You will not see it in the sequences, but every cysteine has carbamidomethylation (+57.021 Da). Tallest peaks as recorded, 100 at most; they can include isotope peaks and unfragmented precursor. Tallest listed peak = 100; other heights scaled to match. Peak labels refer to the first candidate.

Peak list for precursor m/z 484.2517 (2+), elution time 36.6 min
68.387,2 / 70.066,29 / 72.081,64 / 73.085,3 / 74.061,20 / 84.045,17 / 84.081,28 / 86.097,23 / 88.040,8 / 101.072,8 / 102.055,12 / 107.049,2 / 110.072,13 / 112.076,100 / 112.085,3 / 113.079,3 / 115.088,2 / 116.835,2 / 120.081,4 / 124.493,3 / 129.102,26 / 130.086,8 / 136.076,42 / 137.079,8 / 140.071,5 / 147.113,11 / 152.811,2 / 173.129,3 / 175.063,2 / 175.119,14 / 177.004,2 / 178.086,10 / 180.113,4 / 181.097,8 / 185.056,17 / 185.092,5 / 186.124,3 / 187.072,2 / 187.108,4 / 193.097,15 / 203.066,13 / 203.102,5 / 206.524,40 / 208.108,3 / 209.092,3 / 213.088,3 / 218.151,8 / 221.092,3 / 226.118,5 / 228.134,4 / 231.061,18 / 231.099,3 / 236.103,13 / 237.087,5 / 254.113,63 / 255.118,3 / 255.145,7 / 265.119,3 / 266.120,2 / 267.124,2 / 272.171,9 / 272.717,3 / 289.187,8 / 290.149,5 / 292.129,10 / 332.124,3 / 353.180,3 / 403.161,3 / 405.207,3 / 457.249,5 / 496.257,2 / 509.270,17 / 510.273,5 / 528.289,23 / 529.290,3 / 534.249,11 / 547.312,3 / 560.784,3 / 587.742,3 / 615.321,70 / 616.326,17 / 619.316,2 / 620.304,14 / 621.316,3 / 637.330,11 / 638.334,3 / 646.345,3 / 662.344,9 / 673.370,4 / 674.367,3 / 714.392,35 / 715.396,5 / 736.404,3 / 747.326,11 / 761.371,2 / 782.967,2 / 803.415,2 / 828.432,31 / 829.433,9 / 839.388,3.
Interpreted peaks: imm. P 70.066, imm. V 72.081, imm. V+i 73.085, a1 112.076, imm. R-NH3 112.085, a1+i 113.079, b1 140.071, y1 175.119, int. VS 187.108, a2 226.118, b2-H2O 236.103, b2-NH3 237.087, b2 254.113, b2+i 255.118, y2-NH3 255.145, y2 272.171, b3 353.180, y4 457.249, y5 528.289, y5+i 529.290, y6 615.321, y6+i 616.326, y7 714.392, y7+i 715.396, y8 828.432, y8+i 829.433
Candidate sequences:
1) [Acetyl]-PNVSAANPR, 99%
Theoretical neutral mass: 966.4883 Da | Mass error: +0.6 ppm | Explained intensity: 48% | Backbone bonds with an ion: 7 of 8 | From protein: Valine--tRNA ligase (VARS1, P26640) | Position in protein: 326-334 | Species: Homo sapiens | Precursor neutral mass: 966.489 Da

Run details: organism=Homo sapiens. Sample conditions: strain: OVISE; material: cultured cells; genotype: ARID1A mutant with tet-inducible wild-type ARID1A; treatment: doxycycline (ARID1A induction); dose: 1 µg/ml; time: 96 h; medium: RPMI 1640 with 10% fetal calf serum. Digestion was done with trypsin. Dissociation method: HCD.